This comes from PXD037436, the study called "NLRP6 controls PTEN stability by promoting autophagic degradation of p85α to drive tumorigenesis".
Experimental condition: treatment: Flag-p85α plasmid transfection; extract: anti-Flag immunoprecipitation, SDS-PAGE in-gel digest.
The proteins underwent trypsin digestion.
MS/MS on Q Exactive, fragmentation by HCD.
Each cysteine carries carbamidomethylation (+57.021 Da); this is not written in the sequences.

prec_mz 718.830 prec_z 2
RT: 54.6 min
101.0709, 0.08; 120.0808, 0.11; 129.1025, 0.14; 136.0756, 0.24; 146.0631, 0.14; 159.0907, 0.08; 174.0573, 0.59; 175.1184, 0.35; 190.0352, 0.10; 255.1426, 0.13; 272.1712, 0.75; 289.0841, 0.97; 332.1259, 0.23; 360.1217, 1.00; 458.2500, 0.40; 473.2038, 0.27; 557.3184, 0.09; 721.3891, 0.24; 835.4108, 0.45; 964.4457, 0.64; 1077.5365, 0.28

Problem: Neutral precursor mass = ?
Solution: The expression (m/z − 1.00728) × 2 evaluates to 1435.645 Da.

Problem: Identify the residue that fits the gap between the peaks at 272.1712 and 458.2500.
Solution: The gap equals 186.0788 and corresponds to tryptophan (W), which has a residue mass of 186.0793.

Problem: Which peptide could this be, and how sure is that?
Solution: {"(ac)-MDALEDYVWPR": "99%"}

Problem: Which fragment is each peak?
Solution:
- 136.0756: Y immonium
- 146.0631: a1
- 159.0907: W immonium
- 174.0573: b1
- 175.1184: y1
- 255.1426: y2-NH3
- 272.1712: y2
- 289.0841: b2
- 332.1259: a3
- 360.1217: b3
- 458.2500: y3
- 473.2038: b4
- 557.3184: y4
- 835.4108: y6
- 964.4457: y7
- 1077.5365: y8

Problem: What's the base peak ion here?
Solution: m/z 360.1217 is b3: the first 3 residues (MDA), charge 1+.

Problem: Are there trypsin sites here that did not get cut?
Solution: None were missed.

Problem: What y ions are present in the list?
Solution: y1, y2, y3, y4, y6, y7 and y8.